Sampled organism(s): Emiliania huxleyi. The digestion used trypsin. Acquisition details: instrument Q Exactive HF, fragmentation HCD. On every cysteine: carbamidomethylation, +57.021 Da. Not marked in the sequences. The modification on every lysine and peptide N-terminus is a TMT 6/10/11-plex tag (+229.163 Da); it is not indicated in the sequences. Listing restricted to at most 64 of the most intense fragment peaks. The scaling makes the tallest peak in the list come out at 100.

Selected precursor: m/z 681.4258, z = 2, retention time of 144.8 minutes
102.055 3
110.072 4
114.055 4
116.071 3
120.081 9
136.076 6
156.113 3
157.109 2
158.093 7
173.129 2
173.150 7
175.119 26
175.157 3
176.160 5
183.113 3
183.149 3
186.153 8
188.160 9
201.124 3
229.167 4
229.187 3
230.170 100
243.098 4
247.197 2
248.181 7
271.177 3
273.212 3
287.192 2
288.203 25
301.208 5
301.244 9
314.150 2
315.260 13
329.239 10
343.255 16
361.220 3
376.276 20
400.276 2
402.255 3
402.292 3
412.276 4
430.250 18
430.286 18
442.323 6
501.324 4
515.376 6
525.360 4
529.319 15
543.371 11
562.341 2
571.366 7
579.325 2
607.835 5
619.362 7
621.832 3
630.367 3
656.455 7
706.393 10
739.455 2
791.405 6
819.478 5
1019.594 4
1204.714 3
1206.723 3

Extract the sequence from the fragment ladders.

Precursor record: m/z 681.4258 | charge 2+ | neutral mass 1360.837 Da.

y ladder (C-terminus first), start = water + proton (19.018):
y1 376.276: +357.258 = K(+229.16)
y? 562.341: +186.065 = a mass that would fit W, or A + D, or E + G
y? 619.362: +57.021 = G
y? 706.393: +87.031 = S
y? 819.478: +113.085 = L/I
y? 1019.594: +200.116 = a mass that would fit L/I + S, or T + V
The whole peptide (MH+) lies 342.25 above the last y ion, matching L/I with the terminal +229.16

Take a proton (1.007) as the start and read the b series from the N-terminus:
b1 343.255: +342.248 = L/I with the terminal +229.16
b2 430.286: +87.031 = S
b3 543.371: +113.085 = L/I
b4 656.455: +113.084 = L/I

These singly charged ions give only part of the sequence: LSLLSG[gap 186.065]K. Mass does not tell L from I, so L stands for either.

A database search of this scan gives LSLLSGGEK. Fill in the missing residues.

GE weighs 186.064, for the gap of 186.065.
Peptide mass: 1360.833 Da (calculated).

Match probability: 99%
Labelled peaks:
m/z 376.276: y1
m/z 562.341: y3
m/z 619.362: y4
m/z 706.393: y5
m/z 819.478: y6
m/z 1019.594: y8
m/z 343.255: b1
m/z 430.286: b2
m/z 543.371: b3
m/z 656.455: b4
m/z 412.276: b2-H2O
m/z 525.360: b3-H2O
m/z 315.260: a1
m/z 402.292: a2
m/z 515.376: a3
m/z 102.055: imm(E)
m/z 230.170: tag ion